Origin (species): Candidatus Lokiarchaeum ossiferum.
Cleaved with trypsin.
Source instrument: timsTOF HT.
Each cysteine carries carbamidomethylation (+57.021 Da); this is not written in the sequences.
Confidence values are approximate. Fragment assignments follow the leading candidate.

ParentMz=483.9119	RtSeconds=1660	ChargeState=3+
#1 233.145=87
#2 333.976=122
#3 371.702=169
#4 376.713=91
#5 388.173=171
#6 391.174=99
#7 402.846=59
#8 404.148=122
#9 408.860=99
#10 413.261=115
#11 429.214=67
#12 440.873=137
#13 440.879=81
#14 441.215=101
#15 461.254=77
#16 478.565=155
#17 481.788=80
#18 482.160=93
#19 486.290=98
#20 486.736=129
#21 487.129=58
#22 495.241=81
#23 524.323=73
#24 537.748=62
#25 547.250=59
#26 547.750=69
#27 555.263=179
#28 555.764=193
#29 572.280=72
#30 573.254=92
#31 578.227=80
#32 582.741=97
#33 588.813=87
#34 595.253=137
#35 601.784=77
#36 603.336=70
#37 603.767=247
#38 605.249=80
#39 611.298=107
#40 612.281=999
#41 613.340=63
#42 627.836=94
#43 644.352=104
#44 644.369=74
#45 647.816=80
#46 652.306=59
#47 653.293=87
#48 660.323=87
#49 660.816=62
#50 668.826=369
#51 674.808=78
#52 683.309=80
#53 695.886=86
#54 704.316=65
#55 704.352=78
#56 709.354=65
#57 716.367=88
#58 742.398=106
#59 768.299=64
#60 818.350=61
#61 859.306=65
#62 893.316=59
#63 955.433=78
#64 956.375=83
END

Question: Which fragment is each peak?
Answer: y_5 742.398; y_5^2 371.702; y_6^2 +D 429.214; y_7^2 +D 486.736; y_8^2 +H 555.263; y_9^2 +N 612.281; y_10^2 +L 668.826; y_9-NH3^2 603.767; y_10-NH3^2 660.323; b_4-NH3 461.254; b_8-NH3 955.433; internal-NHDD 482.160; y_8^2 13C 555.764

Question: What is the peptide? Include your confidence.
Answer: LLNHDDYTFRR 0.99